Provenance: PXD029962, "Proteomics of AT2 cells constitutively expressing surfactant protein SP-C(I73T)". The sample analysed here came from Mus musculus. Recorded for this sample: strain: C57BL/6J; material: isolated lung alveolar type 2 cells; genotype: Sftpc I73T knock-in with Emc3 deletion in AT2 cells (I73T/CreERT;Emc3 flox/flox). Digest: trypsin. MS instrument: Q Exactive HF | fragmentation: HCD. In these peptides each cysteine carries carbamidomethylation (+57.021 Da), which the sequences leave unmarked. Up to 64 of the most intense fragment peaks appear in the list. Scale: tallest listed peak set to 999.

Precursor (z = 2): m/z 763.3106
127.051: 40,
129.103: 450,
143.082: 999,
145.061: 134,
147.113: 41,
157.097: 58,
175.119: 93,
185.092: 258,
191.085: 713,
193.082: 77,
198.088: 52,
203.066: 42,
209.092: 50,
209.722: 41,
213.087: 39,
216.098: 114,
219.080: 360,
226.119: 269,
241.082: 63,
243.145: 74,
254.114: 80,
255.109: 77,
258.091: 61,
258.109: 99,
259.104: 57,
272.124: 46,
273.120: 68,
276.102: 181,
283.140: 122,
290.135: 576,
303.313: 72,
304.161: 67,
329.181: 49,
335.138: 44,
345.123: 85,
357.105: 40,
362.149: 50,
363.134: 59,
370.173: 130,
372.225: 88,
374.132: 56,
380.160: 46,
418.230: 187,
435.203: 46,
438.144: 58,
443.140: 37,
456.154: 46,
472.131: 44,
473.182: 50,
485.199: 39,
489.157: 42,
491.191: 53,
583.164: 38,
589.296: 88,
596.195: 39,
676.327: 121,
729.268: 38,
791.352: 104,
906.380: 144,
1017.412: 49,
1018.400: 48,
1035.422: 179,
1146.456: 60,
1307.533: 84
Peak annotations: 193.082 -> y(2); 290.135 -> y(3); 418.230 -> y(4); 589.296 -> y(6); 676.327 -> y(7); 791.352 -> y(8); 906.380 -> y(9); 1035.422 -> y(10); 1307.533 -> y(13); 219.080 -> b(2); 276.102 -> b(3); 363.134 -> b(4); 491.191 -> b(5); 272.124 -> y(3)-H2O; 1017.412 -> y(10)-H2O; 1018.400 -> y(10)-NH3; 1146.456 -> y(11)-NH3; 258.091 -> b(3)-H2O; 345.123 -> b(4)-H2O; 473.182 -> b(5)-H2O; 191.085 -> a(2); 335.138 -> a(4); 127.051 -> internal GS-H2O; 145.061 -> internal GS; 157.097 -> internal PS-CO; 185.092 -> internal PS; 198.088 -> internal SQ-H2O; 203.066 -> internal DS; 216.098 -> internal SQ; 243.145 -> internal NK; 255.109 -> internal GSQ-H2O; 258.109 -> internal QE; 259.104 -> internal SGN; 273.120 -> internal GSQ; 374.132 -> internal DSGN
Putative IDs: {"SMGSQEDDSGNKPSS": "99%"}
Mods: none
Monoisotopic mass: 1524.5998 Da
Matched intensity: 58%
Bond coverage: 11 of 14
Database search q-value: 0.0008
Organism: Mus musculus
Neutral mass: 1524.607 Da
Peptide ends: one end was not made by the enzyme